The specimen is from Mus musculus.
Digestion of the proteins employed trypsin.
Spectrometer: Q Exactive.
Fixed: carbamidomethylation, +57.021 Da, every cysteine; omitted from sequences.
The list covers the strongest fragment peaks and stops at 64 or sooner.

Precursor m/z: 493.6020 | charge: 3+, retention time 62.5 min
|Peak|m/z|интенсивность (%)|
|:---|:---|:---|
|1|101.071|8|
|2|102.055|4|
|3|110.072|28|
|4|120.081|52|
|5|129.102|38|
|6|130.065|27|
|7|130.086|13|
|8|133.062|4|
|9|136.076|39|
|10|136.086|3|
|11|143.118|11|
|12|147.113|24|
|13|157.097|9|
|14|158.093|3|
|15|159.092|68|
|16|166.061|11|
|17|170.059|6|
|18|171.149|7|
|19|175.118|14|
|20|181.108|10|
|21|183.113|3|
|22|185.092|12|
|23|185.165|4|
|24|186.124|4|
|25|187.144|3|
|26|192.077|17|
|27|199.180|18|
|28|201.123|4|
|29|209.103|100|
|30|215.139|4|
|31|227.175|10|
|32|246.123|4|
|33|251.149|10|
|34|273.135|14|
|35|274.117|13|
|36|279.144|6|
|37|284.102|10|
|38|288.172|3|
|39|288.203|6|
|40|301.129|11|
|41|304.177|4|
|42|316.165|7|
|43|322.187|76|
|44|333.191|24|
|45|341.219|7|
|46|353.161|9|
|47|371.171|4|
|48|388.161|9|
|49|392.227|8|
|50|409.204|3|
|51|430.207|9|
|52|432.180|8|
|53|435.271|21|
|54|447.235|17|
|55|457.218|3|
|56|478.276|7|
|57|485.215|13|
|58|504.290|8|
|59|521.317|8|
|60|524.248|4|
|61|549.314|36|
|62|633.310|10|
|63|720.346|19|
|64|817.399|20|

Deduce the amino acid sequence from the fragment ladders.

Precursor neutral mass is 1477.784 Da (m/z 493.6020, charge state 3+).

y ladder (C-terminus first), start = water + proton (19.018):
y1 147.113: +128.095 = K
y2 333.191: +186.078 = W
y3 447.235: +114.044 = N
y4 633.310: +186.075 = W
y5 720.346: +87.036 = S
y6 817.399: +97.053 = P
How far from the last y ion to MH+? 661.39 = residues left unassigned

We read the b series from the N-terminus, starting from a proton (1.007):
b2 209.103: +208.096 = a gap consistent with A + H
b3 322.187: +113.084 = L/I
b4 435.271: +113.084 = L/I
b5 549.314: +114.043 = N

From b 549.314, y 817.399 and the neutral mass: 113.09 = L/I

Combined: [208.096]LLNLPSWNWK. These steps give only the mass of each gap. L stands for leucine or isoleucine, which have the same mass.

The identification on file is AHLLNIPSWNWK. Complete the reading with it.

- AH: calculated 208.096, observed 208.096
Peptide mass: 1477.783 Da (calculated).

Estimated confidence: near certain
Fragment matches:
| m/z | ion |
|---|---|
| 147.113 | y1 |
| 333.191 | y2 |
| 447.235 | y3 |
| 633.310 | y4 |
| 720.346 | y5 |
| 817.399 | y6 |
| 409.204 | y6(2+) |
| 209.103 | b2 |
| 322.187 | b3 |
| 435.271 | b4 |
| 549.314 | b5 |
| 129.102 | y1-H2O |
| 130.086 | y1-NH3 |
| 316.165 | y2-NH3 |
| 430.207 | y3-NH3 |
| 304.177 | b3-H2O |
| 181.108 | a2 |
| 521.317 | a5 |
| 157.097 | int PS-CO |
| 185.092 | int PS |
| 199.180 | int LL-CO |
| 227.175 | int LL |
| 246.123 | int SW-CO |
| 251.149 | int HL |
| 273.135 | int WN-CO |
| 274.117 | int SW |
| 301.129 | int WN |
| 341.219 | int LLN |
| 353.161 | int PSW-H2O |
| 371.171 | int PSW |
| 388.161 | int SWN |
| 478.276 | int HLLN |
| 485.215 | int PSWN |
| 110.072 | Imm-H |
| 159.092 | Imm-W |